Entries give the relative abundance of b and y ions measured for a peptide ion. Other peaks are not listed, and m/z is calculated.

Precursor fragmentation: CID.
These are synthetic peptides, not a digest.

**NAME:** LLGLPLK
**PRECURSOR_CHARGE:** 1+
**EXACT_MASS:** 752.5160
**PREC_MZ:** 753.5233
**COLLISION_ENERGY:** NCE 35
m/z	интенсивность	отнесение
260.197	4	y2
284.197	7	b3
357.250	100	y3
397.281	5	b4
470.334	5	y4
494.334	12	b5
527.355	20	y5
607.418	17	b6
640.439	8	y6
END

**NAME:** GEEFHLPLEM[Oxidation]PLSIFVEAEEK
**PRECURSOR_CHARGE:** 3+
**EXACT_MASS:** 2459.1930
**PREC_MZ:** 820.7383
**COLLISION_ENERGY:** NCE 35
m/z	интенсивность	отнесение
405.198	5	y3
476.235	10	y4
526.756	7	b9^2+
600.241	54	b5
605.278	17	y5
631.337	71	y11^2+
648.800	10	b11^2+
704.346	39	y6
705.342	100	b12^2+
713.325	12	b6
748.858	46	b13^2+
769.376	5	y13^2+
805.400	32	b14^2+
851.415	68	y7
874.445	12	y15^2+
878.934	27	b15^2+
923.462	12	b8
928.469	20	b16^2+
930.987	5	y16^2+
964.499	32	y8
992.990	20	b17^2+
1028.508	15	b18^2+
1051.531	66	y9
1052.505	49	b9
1073.050	2	y18^2+
1093.030	7	b19^2+
1157.551	7	b20^2+
1164.615	5	y10
1199.540	37	b10
1202.093	7	y20^2+
1261.667	46	y11
END

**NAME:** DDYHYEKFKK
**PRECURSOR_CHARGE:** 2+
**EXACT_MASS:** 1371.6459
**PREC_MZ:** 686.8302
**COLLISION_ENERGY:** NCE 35
m/z	интенсивность	отнесение
231.061	1	b2
275.208	3	y2
422.276	8	y3
490.272	17	y7^2+
531.183	15	b4
550.371	12	y4
571.803	100	y8^2+
613.777	52	b9^2+
629.317	36	y9^2+
679.414	8	y5
694.247	6	b5
823.289	15	b6
842.477	31	y6
951.384	8	b7
979.536	8	y7
1098.453	7	b8
1226.548	14	b9
END

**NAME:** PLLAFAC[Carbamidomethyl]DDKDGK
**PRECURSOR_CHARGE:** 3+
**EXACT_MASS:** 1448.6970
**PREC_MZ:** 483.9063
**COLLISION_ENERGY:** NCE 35
m/z	интенсивность	отнесение
204.134	12	y2
211.144	14	b2
224.132	2	y4^2+
281.645	3	y5^2+
319.161	3	y3
324.228	8	b3
339.159	1	y6^2+
395.265	7	b4
419.174	4	y7^2+
447.256	3	y4
454.693	6	y8^2+
528.227	14	y9^2+
542.334	4	b5
562.283	3	y5
563.745	28	y10^2+
613.371	4	b6
620.287	100	y11^2+
623.792	32	b11^2+
652.303	1	b12^2+
677.310	26	y6
837.341	3	y7
888.428	1	b8
908.378	2	y8
1003.455	1	b9
END

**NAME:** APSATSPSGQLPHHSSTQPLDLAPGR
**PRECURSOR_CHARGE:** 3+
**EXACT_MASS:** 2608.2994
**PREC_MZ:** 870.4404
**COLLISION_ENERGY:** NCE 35
m/z	интенсивность	отнесение
327.166	2	b4
329.193	4	y3
400.230	3	y4
428.214	2	b5
513.314	14	y5
515.246	3	b6
628.341	2	y6
684.836	3	b14^2+
689.857	6	y13^2+
699.331	3	b8
728.352	6	b15^2+
758.387	5	y14^2+
771.868	2	b16^2+
806.913	15	y15^2+
822.392	1	b17^2+
838.478	17	y8
886.422	8	b18^2+
955.995	8	y18^2+
966.537	3	y9
991.490	1	b20^2+
997.495	5	b11
999.511	6	y19^2+
1048.038	100	y20^2+
1049.003	45	b21^2+
1067.584	3	y10
1091.554	48	y21^2+
1105.545	4	b22^2+
1141.064	6	b23^2+
1142.078	42	y22^2+
1154.616	3	y11
1177.596	9	y23^2+
1221.112	23	y24^2+
1231.607	2	b13
1241.648	6	y12
1378.707	2	y13
1612.819	2	y15
END

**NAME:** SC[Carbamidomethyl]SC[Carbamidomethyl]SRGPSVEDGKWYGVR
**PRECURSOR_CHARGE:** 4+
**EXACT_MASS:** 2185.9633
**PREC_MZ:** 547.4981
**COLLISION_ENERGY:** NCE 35
m/z	интенсивность	отнесение
248.070	4	b2
433.238	12	y7^2+
490.751	2	y8^2+
494.272	2	y4
535.943	1	y14^3+
564.953	3	y15^3+
618.297	8	y16^3+
647.307	100	y17^3+
661.759	4	b12^2+
680.352	3	y5
700.651	3	y18^3+
725.360	1	y13^2+
END

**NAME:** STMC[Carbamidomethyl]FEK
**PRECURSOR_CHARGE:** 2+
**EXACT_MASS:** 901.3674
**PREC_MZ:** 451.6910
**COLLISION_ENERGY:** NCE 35
m/z	интенсивность	отнесение
147.113	3	y1
189.087	26	b2
276.155	2	y2
357.651	18	y5^2+
408.175	5	y6^2+
423.224	6	y3
480.158	2	b4
583.254	26	y4
627.227	1	b5
714.295	100	y5
756.269	6	b6
815.343	2	y6
END

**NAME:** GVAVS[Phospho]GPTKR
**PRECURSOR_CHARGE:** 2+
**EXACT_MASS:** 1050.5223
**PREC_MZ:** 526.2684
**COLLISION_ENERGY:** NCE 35
m/z	интенсивность	отнесение
157.097	9	b2
175.119	18	y1
228.134	52	b3
279.672	1	y5^2+
303.214	7	y2
327.203	29	b4
404.262	5	y3
412.705	13	y7^2+
439.213	8	b9^2+
448.223	79	y8^2+
494.201	57	b5
497.758	21	y9^2+
501.314	21	y4
551.223	3	b6
558.336	100	y5
648.275	3	b7
725.334	51	y6
749.323	2	b8
824.403	10	y7
877.418	12	b9
895.440	13	y8
END

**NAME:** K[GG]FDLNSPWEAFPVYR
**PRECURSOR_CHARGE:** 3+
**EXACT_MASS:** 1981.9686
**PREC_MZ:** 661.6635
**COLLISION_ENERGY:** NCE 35
m/z	интенсивность	отнесение
267.655	8	y4^2+
338.182	4	y2
341.190	6	y5^2+
390.214	2	b2
437.251	3	y3
441.229	2	y7^2+
458.730	1	b7^2+
505.241	1	b3
534.303	100	y4
551.769	5	b8^2+
582.795	36	y9^2+
616.291	30	b9^2+
618.325	5	b4
626.311	7	y10^2+
651.809	28	b10^2+
681.372	53	y5
683.333	4	y11^2+
725.344	32	b11^2+
732.367	9	b5
739.875	1	y12^2+
752.409	35	y6
773.870	2	b12^2+
797.388	2	y13^2+
819.400	18	b6
823.404	2	b13^2+
870.923	1	y14^2+
881.452	12	y7
1067.531	3	y8
1102.532	3	b8
1164.584	1	y9
1302.611	2	b10
1449.680	2	b11
END

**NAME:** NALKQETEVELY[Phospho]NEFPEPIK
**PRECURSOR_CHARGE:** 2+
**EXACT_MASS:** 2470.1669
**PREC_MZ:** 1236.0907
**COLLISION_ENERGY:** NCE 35
m/z	интенсивность	отнесение
357.250	4	y3
427.266	1	b4
486.292	2	y4
555.325	4	b5
583.345	19	y5
684.367	5	b6
729.831	2	y11^2+
730.413	11	y6
785.415	3	b7
843.887	1	y13^2+
859.456	3	y7
871.388	2	b14^2+
894.411	1	y14^2+
914.458	4	b8
973.499	8	y8
1013.526	6	b9
1057.969	1	b17^2+
1087.009	4	y17^2+
1106.496	3	b18^2+
1142.569	100	b10
1143.551	15	y18^2+
1163.038	2	b19^2+
1179.069	11	y19^2+
1216.529	13	y9
1255.653	3	b11
1329.613	8	y10
1458.655	1	y11
1498.682	2	b12
1557.724	5	y12
1741.768	2	b14
1787.814	6	y14
1888.836	4	b15
1916.857	1	y15
END

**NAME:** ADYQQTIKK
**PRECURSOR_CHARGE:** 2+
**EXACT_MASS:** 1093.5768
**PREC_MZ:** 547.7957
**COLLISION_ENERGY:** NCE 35
m/z	интенсивность	отнесение
275.208	5	y2
350.135	2	b3
388.292	2	y3
454.764	100	y7^2+
478.193	6	b4
489.340	7	y4
512.277	10	y8^2+
606.252	2	b5
617.398	11	y5
707.299	3	b6
745.457	9	y6
820.384	3	b7
908.520	5	y7
END